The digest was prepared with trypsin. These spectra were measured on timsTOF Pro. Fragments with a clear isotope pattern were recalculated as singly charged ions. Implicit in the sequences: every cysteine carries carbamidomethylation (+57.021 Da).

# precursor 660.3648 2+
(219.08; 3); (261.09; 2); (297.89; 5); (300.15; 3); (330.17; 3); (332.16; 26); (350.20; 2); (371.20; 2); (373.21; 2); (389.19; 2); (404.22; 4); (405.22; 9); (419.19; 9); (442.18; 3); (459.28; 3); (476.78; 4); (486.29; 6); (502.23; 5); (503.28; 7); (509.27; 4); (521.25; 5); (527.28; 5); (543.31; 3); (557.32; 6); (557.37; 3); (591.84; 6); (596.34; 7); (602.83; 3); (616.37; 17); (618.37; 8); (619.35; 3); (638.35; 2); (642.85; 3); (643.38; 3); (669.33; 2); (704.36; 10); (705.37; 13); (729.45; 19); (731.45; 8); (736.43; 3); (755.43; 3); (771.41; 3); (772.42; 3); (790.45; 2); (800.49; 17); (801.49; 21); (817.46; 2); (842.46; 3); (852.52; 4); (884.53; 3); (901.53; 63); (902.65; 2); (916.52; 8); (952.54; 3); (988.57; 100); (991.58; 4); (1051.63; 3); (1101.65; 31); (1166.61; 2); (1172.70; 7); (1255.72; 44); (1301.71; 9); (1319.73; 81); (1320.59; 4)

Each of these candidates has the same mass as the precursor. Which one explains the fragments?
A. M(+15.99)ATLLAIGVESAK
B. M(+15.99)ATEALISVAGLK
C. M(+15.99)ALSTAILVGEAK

C; M(+15.99)ALSTAILVGEAK. Number of matched b and y ions: 3 for A, 3 for B and 15 for C.

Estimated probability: 99%
Fragment assignments: y4 at 404.22 | y5 at 503.28 | y6 at 616.37 | y7 at 729.45 | y8 at 800.49 | y9 at 901.53 | y10 at 988.57 | y11 at 1101.65 | y12 at 1172.70 | b2 at 219.08 | b3 at 332.16 | b4 at 419.19 | b7 at 704.36 | b8 at 817.46 | b9 at 916.52 | y3-NH3 at 330.17 | y9-NH3 at 884.53 | b5-H2O at 502.23 | b6-CH4SO at 527.28 | b9-CH4SO at 852.52 | p at 1319.73 | internal ALST at 373.21